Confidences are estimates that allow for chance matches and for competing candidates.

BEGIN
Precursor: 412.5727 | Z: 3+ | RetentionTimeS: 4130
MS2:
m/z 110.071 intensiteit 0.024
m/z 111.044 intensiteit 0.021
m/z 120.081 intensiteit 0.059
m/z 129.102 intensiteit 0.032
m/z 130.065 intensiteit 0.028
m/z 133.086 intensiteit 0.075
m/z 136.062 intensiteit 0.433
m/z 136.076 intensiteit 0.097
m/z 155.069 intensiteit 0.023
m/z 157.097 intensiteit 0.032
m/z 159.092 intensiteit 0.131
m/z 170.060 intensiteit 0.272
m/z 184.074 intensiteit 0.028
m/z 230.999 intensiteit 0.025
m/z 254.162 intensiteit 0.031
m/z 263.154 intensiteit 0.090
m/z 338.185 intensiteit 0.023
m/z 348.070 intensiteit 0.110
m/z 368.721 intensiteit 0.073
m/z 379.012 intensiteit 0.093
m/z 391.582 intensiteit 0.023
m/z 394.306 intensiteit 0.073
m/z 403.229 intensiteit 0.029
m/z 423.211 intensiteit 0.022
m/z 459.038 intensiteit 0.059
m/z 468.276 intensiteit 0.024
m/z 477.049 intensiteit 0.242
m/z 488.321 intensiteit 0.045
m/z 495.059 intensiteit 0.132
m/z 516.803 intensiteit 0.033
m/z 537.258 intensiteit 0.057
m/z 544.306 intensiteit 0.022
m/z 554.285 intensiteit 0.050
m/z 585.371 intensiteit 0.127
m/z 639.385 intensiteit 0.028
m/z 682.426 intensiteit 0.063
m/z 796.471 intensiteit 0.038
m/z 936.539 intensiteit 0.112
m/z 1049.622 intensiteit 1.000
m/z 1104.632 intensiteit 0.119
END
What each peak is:
488.321,y4
585.371,y5
682.426,y6
796.471,y7
1049.622,y9
554.285,b4
468.276,y8-NH3++
516.803,y9-NH3++
423.211,b3-NH3
537.258,b4-NH3
159.092,immonium W
Top hit: WPRNPPSRLL, 99%
Elemental formula: C57H90N18O13; Monoisotopic mass: 1234.6935 Da; Error: +2.3 ppm; Bonds covered: 5 of 9; Protein: DnaJ homolog subfamily C member 4 (DNAJC4, Q9NNZ3); Observed mass: 1234.696 Da; Order taken from the database: P2-R3, S7-L10

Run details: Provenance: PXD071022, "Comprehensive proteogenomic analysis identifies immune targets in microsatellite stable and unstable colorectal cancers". Sample origin: Homo sapiens. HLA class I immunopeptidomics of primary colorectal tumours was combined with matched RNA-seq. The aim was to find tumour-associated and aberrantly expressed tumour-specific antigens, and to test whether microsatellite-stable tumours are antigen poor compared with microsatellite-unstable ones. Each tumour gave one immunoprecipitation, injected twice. Conditions of this sample: material: primary tumor tissue (colon); clinical group: colorectal adenocarcinoma; extract: HLA class I peptides (W6/32 immunoprecipitation). Data were acquired on peptides that had not been treated with a protease. Instrument for these spectra: Orbitrap Ascend.